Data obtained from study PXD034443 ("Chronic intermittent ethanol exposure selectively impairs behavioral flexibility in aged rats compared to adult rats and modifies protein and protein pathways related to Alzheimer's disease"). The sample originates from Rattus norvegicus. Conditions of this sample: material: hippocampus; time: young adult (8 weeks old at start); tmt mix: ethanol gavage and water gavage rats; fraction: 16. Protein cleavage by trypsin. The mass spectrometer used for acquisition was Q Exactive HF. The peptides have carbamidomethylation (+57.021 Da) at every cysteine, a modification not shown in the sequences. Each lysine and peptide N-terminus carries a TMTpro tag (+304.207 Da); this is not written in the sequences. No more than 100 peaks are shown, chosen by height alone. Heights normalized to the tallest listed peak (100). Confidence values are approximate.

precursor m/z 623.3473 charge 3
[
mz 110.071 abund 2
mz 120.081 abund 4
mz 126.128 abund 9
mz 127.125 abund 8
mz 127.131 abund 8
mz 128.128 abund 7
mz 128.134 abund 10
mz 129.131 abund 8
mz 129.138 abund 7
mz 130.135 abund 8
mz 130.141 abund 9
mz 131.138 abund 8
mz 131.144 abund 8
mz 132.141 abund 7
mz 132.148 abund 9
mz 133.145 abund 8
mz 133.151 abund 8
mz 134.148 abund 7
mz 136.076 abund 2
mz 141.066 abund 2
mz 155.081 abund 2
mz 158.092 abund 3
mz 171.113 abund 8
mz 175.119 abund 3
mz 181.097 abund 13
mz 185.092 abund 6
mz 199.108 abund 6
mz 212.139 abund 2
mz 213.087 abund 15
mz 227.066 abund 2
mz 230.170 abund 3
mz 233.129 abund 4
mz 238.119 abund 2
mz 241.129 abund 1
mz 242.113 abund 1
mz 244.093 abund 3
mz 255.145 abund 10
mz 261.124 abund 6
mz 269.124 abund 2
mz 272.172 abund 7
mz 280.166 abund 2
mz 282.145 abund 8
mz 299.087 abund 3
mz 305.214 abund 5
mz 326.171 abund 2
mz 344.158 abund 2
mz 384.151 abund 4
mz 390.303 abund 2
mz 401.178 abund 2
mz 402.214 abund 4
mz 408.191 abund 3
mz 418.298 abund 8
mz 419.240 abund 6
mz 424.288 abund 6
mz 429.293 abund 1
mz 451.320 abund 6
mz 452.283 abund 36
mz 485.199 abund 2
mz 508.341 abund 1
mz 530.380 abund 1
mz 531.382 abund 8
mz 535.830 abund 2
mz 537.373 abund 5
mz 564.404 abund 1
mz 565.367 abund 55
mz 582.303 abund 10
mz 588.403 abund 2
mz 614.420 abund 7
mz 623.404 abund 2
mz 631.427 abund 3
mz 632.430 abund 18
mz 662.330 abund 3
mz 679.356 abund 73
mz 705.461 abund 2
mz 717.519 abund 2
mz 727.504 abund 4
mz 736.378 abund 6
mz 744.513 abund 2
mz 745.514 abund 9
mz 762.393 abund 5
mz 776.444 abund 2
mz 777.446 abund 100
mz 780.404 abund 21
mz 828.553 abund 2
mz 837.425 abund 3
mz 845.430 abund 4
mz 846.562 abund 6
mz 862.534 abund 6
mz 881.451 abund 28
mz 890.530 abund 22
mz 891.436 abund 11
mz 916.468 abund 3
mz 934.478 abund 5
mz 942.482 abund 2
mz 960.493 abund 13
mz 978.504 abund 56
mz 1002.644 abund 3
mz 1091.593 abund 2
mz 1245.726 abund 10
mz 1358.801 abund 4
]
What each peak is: 120.081: imm. F | 126.128: tag reporter | 127.125: tag reporter | 127.131: tag reporter | 128.128: tag reporter | 128.134: tag reporter | 129.131: tag reporter | 129.138: tag reporter | 130.135: tag reporter | 130.141: tag reporter | 131.138: tag reporter | 131.144: tag reporter | 132.141: tag reporter | 132.148: tag reporter | 133.145: tag reporter | 133.151: tag reporter | 134.148: tag reporter | 136.076: imm. Y | 158.092: y_1-NH3 | 171.113: internal PT-CO | 175.119: y_1 | 181.097: internal PT-H2O | 185.092: internal PD-CO | 199.108: internal PT | 213.087: internal PD | 233.129: internal PY-CO | 255.145: y_2-NH3 | 261.124: internal PY | 272.172: y_2 | 305.214: whole tag | 326.171: internal LPD | 402.214: y_3-NH3 | 408.191: internal PYF | 419.240: y_3 | 424.288: a_1 | 452.283: b_1 | 537.373: a_2 | 565.367: b_2 | 582.303: y_4 | 662.330: y_5-NH3 | 679.356: y_5 | 762.393: y_6-H2O | 777.446: b_4 | 780.404: y_6 | 862.534: a_5 | 881.451: y_7 | 890.530: b_5 | 960.493: y_8-H2O | 978.504: y_8 | 1091.593: y_9
Best candidate: FLPDLPTTPYFPR
Conf.: 99%
Modified residues: only the fixed ones
Calculated monoisotopic mass: 1867.0205 Da
Precursor error: -0.2 ppm
Share of listed intensity explained: 78%
Bond coverage: 11 of 12
From protein: Aspartate beta-hydroxylase domain-containing protein 2 (Asphd2, Q5HZW3)
Location: 143-155
Measured neutral mass: 1867.020 Da
Order taken from the database: P3-D4